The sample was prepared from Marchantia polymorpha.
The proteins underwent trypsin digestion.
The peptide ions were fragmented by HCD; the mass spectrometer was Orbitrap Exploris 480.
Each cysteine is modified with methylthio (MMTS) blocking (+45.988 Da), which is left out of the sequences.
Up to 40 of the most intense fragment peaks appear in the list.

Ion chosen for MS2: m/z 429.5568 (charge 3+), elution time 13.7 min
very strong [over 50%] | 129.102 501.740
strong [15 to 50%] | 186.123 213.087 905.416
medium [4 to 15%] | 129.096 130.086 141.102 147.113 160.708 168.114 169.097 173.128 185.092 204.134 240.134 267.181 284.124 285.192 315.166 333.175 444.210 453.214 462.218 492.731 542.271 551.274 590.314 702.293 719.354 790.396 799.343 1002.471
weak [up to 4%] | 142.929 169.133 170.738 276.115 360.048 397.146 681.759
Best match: GKVPDAEKEEGK, probability 0.99
Theoretical neutral mass: 1285.6514 Da
Error: -2.2 ppm
Bond coverage: 10 of 11
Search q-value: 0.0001
Organism: Marchantia polymorpha
Ion assignments: 147.113 = y1, 204.134 = y2, 333.175 = y3, 462.218 = y4, 590.314 = y5, 719.354 = y6, 790.396 = y7, 905.416 = y8, 453.214 = y8²⁺, 1002.471 = y9, 501.740 = y9²⁺, 551.274 = y10²⁺, 186.123 = b2, 285.192 = b3, 542.271 = b10²⁺, 129.102 = y1-H2O, 130.086 = y1-NH3, 315.166 = y3-H2O, 444.210 = y4-H2O, 492.731 = y9-H2O²⁺, 168.114 = b2-H2O, 169.097 = b2-NH3, 267.181 = b3-H2O, 240.134 = b5-H2O²⁺, 185.092 = internal PD-CO, 213.087 = internal PD, 284.124 = internal PDA